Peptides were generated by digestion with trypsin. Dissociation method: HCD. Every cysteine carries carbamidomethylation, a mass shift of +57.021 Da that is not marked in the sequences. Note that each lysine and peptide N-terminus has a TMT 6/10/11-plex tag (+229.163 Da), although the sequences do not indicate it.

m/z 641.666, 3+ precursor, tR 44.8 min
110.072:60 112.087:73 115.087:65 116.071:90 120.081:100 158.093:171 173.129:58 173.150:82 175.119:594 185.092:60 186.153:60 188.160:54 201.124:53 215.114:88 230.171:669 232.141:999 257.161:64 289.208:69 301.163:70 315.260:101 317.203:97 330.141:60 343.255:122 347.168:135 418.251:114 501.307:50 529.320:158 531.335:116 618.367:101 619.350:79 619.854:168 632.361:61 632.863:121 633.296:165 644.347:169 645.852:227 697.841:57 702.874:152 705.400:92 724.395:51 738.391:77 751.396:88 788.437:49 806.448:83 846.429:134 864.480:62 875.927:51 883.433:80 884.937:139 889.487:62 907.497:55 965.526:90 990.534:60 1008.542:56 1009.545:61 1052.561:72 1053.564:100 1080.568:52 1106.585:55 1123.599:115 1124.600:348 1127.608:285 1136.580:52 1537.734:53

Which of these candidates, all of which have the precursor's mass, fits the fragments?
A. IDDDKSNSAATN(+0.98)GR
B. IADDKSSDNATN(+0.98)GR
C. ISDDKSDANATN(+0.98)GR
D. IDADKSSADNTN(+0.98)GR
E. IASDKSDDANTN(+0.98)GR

Select B (IADDKSSDNATN(+0.98)GR). The b and y ions that match come to 7 for A, 13 for B, 9 for C, 10 for D and 8 for E.

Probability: 99%
Annotation: 232.141 (y2) | 230.171 (tag ion) | 175.119 (y1) | 645.852 (b8^2+) | 158.093 (y1-NH3) | 644.347 (b4) | 633.296 (y6) | 529.320 (b3) | 702.874 (b9^2+) | 347.168 (y3) | 846.429 (b12^2+) | 343.255 (b1) | 315.260 (a1) | 215.114 (y2-NH3) | 738.391 (b10^2+) | 112.087 (imm(R-NH3)) | 330.141 (y3-NH3) | 697.841 (y11^2+) | 501.307 (b5^2+)